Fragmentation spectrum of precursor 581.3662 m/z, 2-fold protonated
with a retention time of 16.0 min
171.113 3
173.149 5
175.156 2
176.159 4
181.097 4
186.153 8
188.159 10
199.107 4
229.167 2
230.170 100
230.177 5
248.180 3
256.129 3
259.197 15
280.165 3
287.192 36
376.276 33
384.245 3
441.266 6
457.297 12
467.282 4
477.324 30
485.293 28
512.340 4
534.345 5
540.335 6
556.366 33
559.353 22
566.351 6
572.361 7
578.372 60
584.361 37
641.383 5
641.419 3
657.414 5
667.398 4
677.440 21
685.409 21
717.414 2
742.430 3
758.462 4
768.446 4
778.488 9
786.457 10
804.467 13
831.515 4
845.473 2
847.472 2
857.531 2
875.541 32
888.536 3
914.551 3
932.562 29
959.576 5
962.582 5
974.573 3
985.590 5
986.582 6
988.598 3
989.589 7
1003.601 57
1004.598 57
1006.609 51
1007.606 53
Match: [+229.1629]-GPTVTTK[+229.1629]
Match confidence: 0.99
Modified residues: a TMT 6/10/11-plex tag on the N-terminus and a TMT 6/10/11-plex tag on K7; Intensity explained: 57%; Cleavages seen: 6 of 6; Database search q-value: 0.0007; Precursor neutral mass: 1160.718 Da; Residues the ladder does not order: none
Ions assigned: y1 376.276, y2 477.324, y3 578.372, y4 677.440, y5 778.488, y6 875.541, b1 287.192, b2 384.245, b3 485.293, b4 584.361, b5 685.409, b6 786.457, y6-H2O 857.531, b3-H2O 467.282, b4-H2O 566.351, b5-H2O 667.398, b6-H2O 768.446, a1 259.197, a3 457.297, a4 556.366, a5 657.414, a6 758.462, prec-H2O++ 572.361, internal-PT-CO 171.113, internal-PT-H2O 181.097, internal-PT 199.107, whole tag 230.170

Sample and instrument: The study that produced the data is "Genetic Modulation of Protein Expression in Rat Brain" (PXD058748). Taxon: Rattus norvegicus. Recorded for this sample: material: whole brain. Cleavage enzyme: trypsin. MS instrument: Orbitrap Fusion | fragmentation: HCD.